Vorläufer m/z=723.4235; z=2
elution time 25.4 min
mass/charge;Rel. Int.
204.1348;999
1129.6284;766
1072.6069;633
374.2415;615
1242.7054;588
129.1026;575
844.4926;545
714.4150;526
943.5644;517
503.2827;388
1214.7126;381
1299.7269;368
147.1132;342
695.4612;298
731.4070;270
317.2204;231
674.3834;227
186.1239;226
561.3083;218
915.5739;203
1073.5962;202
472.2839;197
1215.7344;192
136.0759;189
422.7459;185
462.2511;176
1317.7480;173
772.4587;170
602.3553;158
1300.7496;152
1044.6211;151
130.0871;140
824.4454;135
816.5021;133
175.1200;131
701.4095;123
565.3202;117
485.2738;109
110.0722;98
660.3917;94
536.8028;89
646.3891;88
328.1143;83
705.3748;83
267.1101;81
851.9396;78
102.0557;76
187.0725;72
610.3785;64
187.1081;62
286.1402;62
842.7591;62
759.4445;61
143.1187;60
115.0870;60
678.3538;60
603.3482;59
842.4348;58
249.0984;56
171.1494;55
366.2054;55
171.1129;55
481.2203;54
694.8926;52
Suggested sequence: LIFIDEIDILGGK, 80%; else LIFIDEIDIGLGK, 15%
Precursor neutral mass: 1444.832 Da
Fragment matches (first sequence): 102.0557 immonium E, 129.1026 y1-H2O, 130.0871 y1-NH3, 143.1187 int. LG-CO, 147.1132 y1, 171.1129 int. LG, 186.1239 y2-H2O, 187.1081 y2-NH3, 204.1348 y2, 374.2415 b3, 422.7459 y8²⁺, 536.8028 y10²⁺, 602.3553 b5, 714.4150 precursor-H2O²⁺, 731.4070 b6, 844.4926 b7, 1072.6069 b9, 1214.7126 a11, 1242.7054 b11, 1299.7269 b12

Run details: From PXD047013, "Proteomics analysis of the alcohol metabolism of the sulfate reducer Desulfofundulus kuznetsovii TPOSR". Biological source: Desulfofundulus sp. TPOSR. Conditions of this sample: strain: TPOSR (DSM 110707); genome: GCF_011393055.1; material: cells; treatment: lactate (20 mM) as electron donor; time: mid-exponential phase. Proteins were cut into peptides with trypsin. Setup: Orbitrap Exploris 480, HCD.